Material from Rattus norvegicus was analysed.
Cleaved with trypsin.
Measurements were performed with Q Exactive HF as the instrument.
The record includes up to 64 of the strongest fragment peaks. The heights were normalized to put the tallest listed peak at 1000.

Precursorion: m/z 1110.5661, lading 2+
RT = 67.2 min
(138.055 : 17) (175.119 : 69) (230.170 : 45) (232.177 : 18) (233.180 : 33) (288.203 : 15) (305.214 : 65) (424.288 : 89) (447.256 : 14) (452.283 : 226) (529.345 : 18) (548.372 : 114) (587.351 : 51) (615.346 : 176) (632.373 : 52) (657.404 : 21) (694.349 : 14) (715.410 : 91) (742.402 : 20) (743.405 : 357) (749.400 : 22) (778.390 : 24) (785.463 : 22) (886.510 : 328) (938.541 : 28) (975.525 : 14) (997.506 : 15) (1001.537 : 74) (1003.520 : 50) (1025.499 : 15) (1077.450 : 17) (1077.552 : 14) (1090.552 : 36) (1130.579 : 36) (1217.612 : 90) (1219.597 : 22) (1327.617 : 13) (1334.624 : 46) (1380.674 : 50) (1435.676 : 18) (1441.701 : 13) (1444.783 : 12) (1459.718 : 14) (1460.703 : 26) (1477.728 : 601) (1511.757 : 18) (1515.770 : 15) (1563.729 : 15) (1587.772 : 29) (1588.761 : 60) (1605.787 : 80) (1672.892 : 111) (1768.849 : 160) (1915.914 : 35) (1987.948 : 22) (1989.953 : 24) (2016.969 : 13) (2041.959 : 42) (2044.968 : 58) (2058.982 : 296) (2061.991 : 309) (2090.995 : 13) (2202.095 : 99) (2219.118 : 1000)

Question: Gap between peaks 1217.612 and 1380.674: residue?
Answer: The match is tyrosine (Y): gap 163.062, residue mass 163.063.

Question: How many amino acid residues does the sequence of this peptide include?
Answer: Residues: 15.

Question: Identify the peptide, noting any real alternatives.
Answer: (+304.21)-FYQPYSEDTQQQIIR
Certainty: 99%

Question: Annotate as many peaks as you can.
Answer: 175.12 y1, 288.20 y2, 305.21 tag ion, 424.29 a1, 452.28 b1, 529.35 y4, 587.35 a2, 615.35 b2, 657.40 y5, 715.41 a3, 743.41 b3, 785.46 y6, 886.51 y7, 975.53 a5, 1001.54 y8, 1003.52 b5, 1090.55 b6, 1130.58 y9, 1217.61 y10, 1219.60 b7, 1334.62 b8, 1380.67 y11, 1435.68 b9, 1459.72 y12-H2O, 1460.70 y12-NH3, 1477.73 y12, 1563.73 b10, 1587.77 y13-H2O, 1588.76 y13-NH3, 1605.79 y13, 1768.85 y14, 1915.91 b13-NH3

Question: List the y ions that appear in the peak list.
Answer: y1, y2, y4, y5, y6, y7, y8, y9, y10, y11, y12, y13 and y14.

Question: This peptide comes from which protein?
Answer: Adaptor related protein complex 3 subunit sigma 1 (Ap3s1, G3V9Y9), residues 19 to 33.